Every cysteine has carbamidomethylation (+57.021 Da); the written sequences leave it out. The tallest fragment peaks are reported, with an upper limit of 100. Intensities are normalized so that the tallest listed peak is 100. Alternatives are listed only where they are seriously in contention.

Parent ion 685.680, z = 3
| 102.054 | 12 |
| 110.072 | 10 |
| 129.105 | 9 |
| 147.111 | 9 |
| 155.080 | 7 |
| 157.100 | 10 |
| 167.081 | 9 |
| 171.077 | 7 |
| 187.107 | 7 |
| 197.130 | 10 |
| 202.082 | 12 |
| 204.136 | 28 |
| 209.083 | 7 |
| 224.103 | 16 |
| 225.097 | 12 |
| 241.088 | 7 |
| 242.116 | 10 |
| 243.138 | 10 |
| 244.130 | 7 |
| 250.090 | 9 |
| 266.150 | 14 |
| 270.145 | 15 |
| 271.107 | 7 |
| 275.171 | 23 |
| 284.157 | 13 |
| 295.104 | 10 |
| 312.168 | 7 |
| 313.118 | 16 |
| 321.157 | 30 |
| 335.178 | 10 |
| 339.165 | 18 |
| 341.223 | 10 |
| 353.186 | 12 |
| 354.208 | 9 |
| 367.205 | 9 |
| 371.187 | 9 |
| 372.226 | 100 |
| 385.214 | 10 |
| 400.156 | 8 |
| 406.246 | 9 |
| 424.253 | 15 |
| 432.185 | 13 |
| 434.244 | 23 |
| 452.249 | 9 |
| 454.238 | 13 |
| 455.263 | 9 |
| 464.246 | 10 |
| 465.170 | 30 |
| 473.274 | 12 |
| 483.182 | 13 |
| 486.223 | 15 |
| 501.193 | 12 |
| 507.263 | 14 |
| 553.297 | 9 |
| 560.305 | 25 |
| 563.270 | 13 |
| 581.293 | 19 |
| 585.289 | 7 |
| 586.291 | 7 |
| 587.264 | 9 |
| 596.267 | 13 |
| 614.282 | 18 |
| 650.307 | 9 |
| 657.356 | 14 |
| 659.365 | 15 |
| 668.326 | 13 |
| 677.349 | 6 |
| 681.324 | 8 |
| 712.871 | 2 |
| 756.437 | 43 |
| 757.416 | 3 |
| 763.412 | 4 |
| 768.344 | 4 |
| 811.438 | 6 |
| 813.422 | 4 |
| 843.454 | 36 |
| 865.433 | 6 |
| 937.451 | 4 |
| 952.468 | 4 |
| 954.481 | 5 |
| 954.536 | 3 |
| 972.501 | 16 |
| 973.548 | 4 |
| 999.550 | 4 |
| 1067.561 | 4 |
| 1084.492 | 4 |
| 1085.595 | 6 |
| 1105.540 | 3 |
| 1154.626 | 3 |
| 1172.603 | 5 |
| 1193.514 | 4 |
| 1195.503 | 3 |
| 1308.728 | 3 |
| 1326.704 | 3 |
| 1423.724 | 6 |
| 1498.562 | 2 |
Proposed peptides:
#1 ESNSTLPGPSLESPVSTPAGK - firm
Modifications: none
Molecular formula: C87H143N23O34
Share of listed intensity explained: 46%
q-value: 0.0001
Protein match: Deaminated glutathione amidase (NIT1, G1SHF3)
Protein positions: 177-197
Observed mass: 2054.018 Da
Order not shown by the fragments: E1-L6, G8-P9
Peak labels:
102.054  a1
147.111  y1
187.107  y2-NH3
204.136  y2
224.103  internal GPS-H2O
242.116  internal GPS
270.145  internal TPA
275.171  y3
313.118  b3-H2O
339.165  internal PGPS
372.226  y4
452.249  internal PGPSL
455.263  y5-H2O
473.274  y5
501.193  b5-H2O
553.297  internal PVSTPA
560.305  y6
581.293  internal PGPSLE
614.282  b6-H2O
659.365  y7
756.437  y8
768.344  b8-H2O
843.454  y9
954.481  y10-H2O
972.501  y10
1067.561  y11-H2O
1085.595  y11
1154.626  y12-H2O
1172.603  y12
1326.704  y14
1423.724  y15

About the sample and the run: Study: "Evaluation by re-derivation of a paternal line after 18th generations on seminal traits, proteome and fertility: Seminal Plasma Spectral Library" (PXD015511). Species sampled: Oryctolagus cuniculus. Protein cleavage by trypsin. Instrument | TripleTOF 5600.